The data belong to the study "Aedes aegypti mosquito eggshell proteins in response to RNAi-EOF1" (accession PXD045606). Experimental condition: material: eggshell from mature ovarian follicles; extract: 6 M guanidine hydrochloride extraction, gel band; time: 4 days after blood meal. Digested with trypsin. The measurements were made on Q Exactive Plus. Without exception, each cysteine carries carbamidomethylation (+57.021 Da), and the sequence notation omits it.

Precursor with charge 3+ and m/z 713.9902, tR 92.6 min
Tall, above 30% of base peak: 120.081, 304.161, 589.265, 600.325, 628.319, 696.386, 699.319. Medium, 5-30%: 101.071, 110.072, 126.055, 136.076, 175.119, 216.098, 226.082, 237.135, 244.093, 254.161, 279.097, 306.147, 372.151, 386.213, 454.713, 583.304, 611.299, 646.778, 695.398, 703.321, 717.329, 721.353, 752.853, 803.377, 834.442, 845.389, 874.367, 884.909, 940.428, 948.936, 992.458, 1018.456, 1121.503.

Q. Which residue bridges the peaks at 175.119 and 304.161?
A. Gap of 129.042 observed, consistent with residue mass 129.043 for glutamate (E).

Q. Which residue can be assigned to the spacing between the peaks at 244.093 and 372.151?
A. The residue mass of glutamine (Q) is 128.059, which matches the gap of 128.058.

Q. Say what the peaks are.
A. 101.071: immonium Q | 120.081: immonium F | 136.076: immonium Y | 175.119: y1 | 216.098: a2 | 226.082: b2-18 | 244.093: b2 | 304.161: y2 | 372.151: b3 | 454.713: y7(2+) | 589.265: y10(2+) | 646.778: y11(2+) | 703.321: y12(2+) | 752.853: y13(2+) | 803.377: y14(2+) | 884.909: y15(2+) | 940.428: y16-17(2+) | 948.936: y16(2+)

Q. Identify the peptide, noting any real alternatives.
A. NEQYTVLDGPDDRFADER
Reliability: 0.99

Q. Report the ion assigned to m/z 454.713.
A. Peak m/z 454.713 -> y7(2+): the last 7 residues (DRFADER), charge 2+.

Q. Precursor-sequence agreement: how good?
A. Theory gives m/z 713.9908; the error is then -0.8 ppm.